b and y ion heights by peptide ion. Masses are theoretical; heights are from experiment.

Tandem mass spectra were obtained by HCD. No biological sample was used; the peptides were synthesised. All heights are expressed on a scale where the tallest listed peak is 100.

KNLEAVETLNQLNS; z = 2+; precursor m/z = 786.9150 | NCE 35
106.050 6 y(1)
220.093 63 y(2)
243.145 20 b(2)
333.177 14 y(3)
356.229 15 b(3)
443.237 34 b(8)++
461.235 6 y(4)
485.272 36 b(4)
499.779 5 b(9)++
556.309 57 b(5)
556.801 8 b(10)++
575.278 4 y(5)
620.830 37 b(11)++
655.377 100 b(6)
677.372 6 b(12)++
784.420 62 b(7)
885.468 83 b(8)
998.552 67 b(9)
1112.595 33 b(10)
1240.653 23 b(11)
1353.737 5 b(12)

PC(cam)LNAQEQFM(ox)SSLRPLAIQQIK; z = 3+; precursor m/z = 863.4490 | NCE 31
147.113 24 y(1)
258.091 100 b(2)
260.197 17 y(2)
315.203 4 y(5)++
371.175 41 b(3)
388.255 7 y(3)
485.218 22 b(4)
516.314 10 y(4)
556.255 17 b(5)
629.398 5 y(5)
633.898 4 y(11)++
677.414 8 y(12)++
684.313 7 b(6)
700.435 6 y(6)
750.932 7 y(13)++
813.356 6 b(7)
824.466 12 y(14)++
888.495 18 y(15)++
910.572 13 y(8)
953.017 28 y(16)++
980.474 12 b(17)++
1017.046 24 y(17)++
1037.016 7 b(18)++
1052.565 29 y(18)++
1101.046 15 b(19)++
1109.586 44 y(19)++
1166.128 30 y(20)++
1246.143 16 y(21)++

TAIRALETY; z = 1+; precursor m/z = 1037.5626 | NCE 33
173.092 18 b(2)
283.129 7 y(2)
286.176 17 b(3)
442.277 73 b(4)
513.314 16 b(5)
596.293 3 y(5)
626.398 13 b(6)
752.394 13 y(6)
755.441 100 b(7)
856.489 29 b(8)
865.478 9 y(7)
936.515 7 y(8)

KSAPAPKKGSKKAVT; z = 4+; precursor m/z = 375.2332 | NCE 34
120.066 100 y(1)
216.134 11 b(2)
219.134 8 y(2)
287.171 34 b(3)
348.557 8 y(10)+++
384.224 15 b(4)
404.587 37 y(12)+++
418.266 14 y(4)
473.806 15 y(9)++
522.332 58 y(10)++
557.851 25 y(11)++
606.377 30 y(12)++
690.414 12 y(7)
818.509 12 y(8)

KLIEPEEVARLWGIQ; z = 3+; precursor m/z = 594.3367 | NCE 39
147.076 100 y(1)
159.095 5 W immonium
242.186 8 b(2)
260.160 5 y(2)
317.182 1 y(3)
355.270 11 b(3)
484.313 12 b(4)
503.261 1 y(4)
581.366 1 b(5)
583.332 6 b(10)++
639.874 2 b(11)++
710.408 4 b(6)
732.914 1 b(12)++
761.425 11 b(13)++
772.446 3 y(6)
817.967 1 b(14)++
839.451 4 b(7)
843.484 6 y(7)
938.519 1 b(8)
942.552 3 y(8)
1009.556 2 b(9)
1071.595 1 y(9)
1297.690 1 y(11)
1521.842 1 b(13)

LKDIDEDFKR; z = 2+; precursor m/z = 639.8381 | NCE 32
175.119 15 y(1)
242.186 15 b(2)
303.214 2 y(2)
357.213 19 b(3)
405.193 1 y(6)++
450.282 16 y(3)
461.735 1 y(7)++
470.297 3 b(4)
519.249 6 y(8)++
565.309 8 y(4)
583.296 39 y(9)++
585.324 3 b(5)
694.352 21 y(5)
714.367 1 b(6)
809.379 34 y(6)
829.394 1 b(7)
922.463 27 y(7)
976.462 1 b(8)
1037.490 100 y(8)
1104.557 1 b(9)
1165.585 2 y(9)

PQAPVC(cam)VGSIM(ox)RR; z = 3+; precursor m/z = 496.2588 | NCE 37
175.119 33 y(1)
226.119 100 b(2)
297.156 30 b(3)
331.220 3 y(2)
394.208 2 b(4)
417.734 2 y(7)++
493.277 5 b(5)
497.750 13 y(8)++
547.284 7 y(9)++
595.810 57 y(10)++
631.329 63 y(11)++
653.308 2 b(6)
695.358 24 y(12)++
735.393 5 y(6)
834.461 2 y(7)

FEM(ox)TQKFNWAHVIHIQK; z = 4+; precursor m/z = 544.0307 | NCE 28
147.113 19 y(1)
263.161 2 y(4)++
275.171 12 y(2)
277.118 39 b(2)
319.703 2 y(5)++
369.237 4 y(6)++
388.255 12 y(3)
424.154 6 b(3)
437.767 25 y(7)++
473.285 10 y(8)++
479.552 8 b(11)+++
507.621 4 y(12)+++
512.575 2 b(12)+++
521.737 2 b(8)++
525.314 19 y(4)
550.307 1 y(13)+++
566.325 14 y(9)++
583.990 19 y(14)+++
595.956 9 b(14)+++
623.346 15 y(10)++
633.002 100 y(15)+++
638.398 29 y(5)
650.295 2 b(10)++
653.260 2 b(5)
676.016 74 y(16)+++
676.337 82 b(16)+++
696.880 23 y(11)++
718.824 9 b(11)++
737.467 18 y(6)
760.928 13 y(12)++
768.359 6 b(12)++
874.526 15 y(7)
893.430 8 b(14)++
945.563 2 y(8)
949.972 2 b(15)++

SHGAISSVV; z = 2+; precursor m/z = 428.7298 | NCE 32
118.086 100 y(1)
217.155 15 y(2)
225.098 65 b(2)
277.140 7 b(6)++
282.120 36 b(3)
353.157 99 b(4)
466.241 99 b(5)
553.273 26 b(6)
640.305 52 b(7)
739.373 10 b(8)

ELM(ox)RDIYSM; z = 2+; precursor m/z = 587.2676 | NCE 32
150.058 76 y(1)
237.090 100 y(2)
243.134 4 b(2)
331.152 2 b(5)++
387.694 2 b(6)++
390.169 2 b(3)
400.154 5 y(3)
469.226 1 b(7)++
546.270 4 b(4)
661.297 30 b(5)
774.381 56 b(6)
784.366 5 y(6)
931.401 9 y(7)
937.445 46 b(7)
1024.477 14 b(8)

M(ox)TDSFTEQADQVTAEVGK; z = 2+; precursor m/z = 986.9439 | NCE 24
147.113 8 y(1)
204.134 72 y(2)
249.090 35 b(2)
303.203 72 y(3)
364.117 31 b(3)
432.245 49 y(4)
451.149 28 b(4)
503.282 39 y(5)
598.218 18 b(5)
604.330 92 y(6)
699.265 19 b(6)
703.398 25 y(7)
828.308 24 b(7)
831.457 16 y(8)
946.484 69 y(9)
956.367 21 b(8)
1017.521 83 y(10)
1027.404 15 b(9)
1142.431 13 b(10)
1145.580 90 y(11)
1274.622 58 y(12)
1369.558 26 b(12)
1375.670 100 y(13)
1470.605 15 b(13)
1522.738 28 y(14)
1541.642 11 b(14)
1609.770 27 y(15)
1670.685 16 b(15)
1724.797 9 y(16)
1769.753 11 b(16)

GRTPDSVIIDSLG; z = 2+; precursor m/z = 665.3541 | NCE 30
189.123 23 y(2)
214.130 2 b(2)
276.155 7 y(3)
315.178 3 b(3)
357.182 10 b(7)++
391.182 3 y(4)
412.230 2 b(4)
413.725 40 b(8)++
470.267 20 b(9)++
504.266 4 y(5)
527.257 5 b(5)
527.780 10 b(10)++
571.296 10 b(11)++
614.289 5 b(6)
627.838 1 b(12)++
713.358 58 b(7)
826.442 100 b(8)
939.526 30 b(9)
1054.553 28 b(10)
1141.585 36 b(11)

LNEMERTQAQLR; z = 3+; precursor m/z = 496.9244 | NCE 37
175.119 24 y(1)
228.134 13 b(2)
288.203 5 y(2)
357.177 2 b(3)
416.262 6 y(3)
436.757 23 y(7)++
487.299 16 y(4)
501.278 35 y(8)++
566.798 45 y(9)++
615.357 9 y(5)
631.320 71 y(10)++
657.827 1 b(11)++
688.341 100 y(11)++
716.405 20 y(6)
1201.563 1 b(10)